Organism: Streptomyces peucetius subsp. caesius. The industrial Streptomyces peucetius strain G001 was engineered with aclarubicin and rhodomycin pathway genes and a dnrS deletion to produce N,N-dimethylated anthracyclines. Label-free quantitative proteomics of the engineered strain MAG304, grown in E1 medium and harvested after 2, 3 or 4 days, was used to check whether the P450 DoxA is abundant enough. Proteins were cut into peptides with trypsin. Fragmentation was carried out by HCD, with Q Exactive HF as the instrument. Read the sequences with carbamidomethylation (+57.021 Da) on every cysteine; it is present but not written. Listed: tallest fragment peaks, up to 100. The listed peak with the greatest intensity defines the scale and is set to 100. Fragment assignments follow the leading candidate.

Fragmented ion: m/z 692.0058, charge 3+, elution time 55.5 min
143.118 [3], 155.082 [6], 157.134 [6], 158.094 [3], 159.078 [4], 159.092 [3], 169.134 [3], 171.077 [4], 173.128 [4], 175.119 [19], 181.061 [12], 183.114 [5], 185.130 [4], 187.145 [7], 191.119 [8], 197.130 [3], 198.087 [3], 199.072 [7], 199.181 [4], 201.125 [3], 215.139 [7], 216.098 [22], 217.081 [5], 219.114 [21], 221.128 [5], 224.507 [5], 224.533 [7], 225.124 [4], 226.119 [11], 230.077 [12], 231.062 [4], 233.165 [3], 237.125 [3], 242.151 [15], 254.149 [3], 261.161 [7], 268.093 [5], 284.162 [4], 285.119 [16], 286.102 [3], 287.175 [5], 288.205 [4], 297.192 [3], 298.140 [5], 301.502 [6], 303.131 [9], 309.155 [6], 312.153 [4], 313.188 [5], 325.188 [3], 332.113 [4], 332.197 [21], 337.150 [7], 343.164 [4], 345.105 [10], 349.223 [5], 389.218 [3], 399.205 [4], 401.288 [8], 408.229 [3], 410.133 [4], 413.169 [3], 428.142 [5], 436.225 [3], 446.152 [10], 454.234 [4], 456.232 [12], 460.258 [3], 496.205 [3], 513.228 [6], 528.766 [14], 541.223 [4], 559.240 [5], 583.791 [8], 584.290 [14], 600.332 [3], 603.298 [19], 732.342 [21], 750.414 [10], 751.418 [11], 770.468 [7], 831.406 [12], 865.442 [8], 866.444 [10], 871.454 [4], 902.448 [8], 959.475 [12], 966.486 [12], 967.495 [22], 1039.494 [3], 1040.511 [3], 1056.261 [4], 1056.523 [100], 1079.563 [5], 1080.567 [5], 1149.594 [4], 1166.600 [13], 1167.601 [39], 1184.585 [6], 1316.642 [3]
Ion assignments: 175.119: y1 +R | 399.205: y3 +SH | 456.232: y4 +G | 603.298: y5 +F | 732.342: y6 +E | 831.406: y7 +V | 902.448: y8 +A | 959.475: y9 +G | 1056.523: y10 +P | 528.766: y10^2 | 1184.585: y11 +Q | 865.442: y16^2 | 230.077: b3 +GGD | 345.105: b4 +D | 446.152: b5 +T | 559.240: b6 +L | 158.094: y1-NH3 | 1039.494: y10-NH3 | 583.791: y11-H2O^2 | 584.290: y11-NH3^2 | 428.142: b5-H2O | 541.223: b6-H2O | 226.119: internal PGA | 313.188: internal ALQ | 325.188: internal PGAV | 332.197: internal LFA | 460.258: internal FALQ
Interpretation: GGDDTLFALQPGAVEFGSHR
Assignment confidence: 0.99
Close rivals: none
Modifications: none | Molecular formula: C91H136N26O30 | Theoretical neutral mass: 2072.9916 Da | Precursor mass error: +1.9 ppm | Explained intensity: 42% | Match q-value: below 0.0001 | Protein match: Large ribosomal subunit protein bL27 (rpmA, A0ABY6I7Z9) | Location: 54-73 | Taxon: Streptomyces peucetius | Precursor neutral mass: 2072.996 Da | Order not shown by the fragments: G1-D3, F7-L9, S18-H19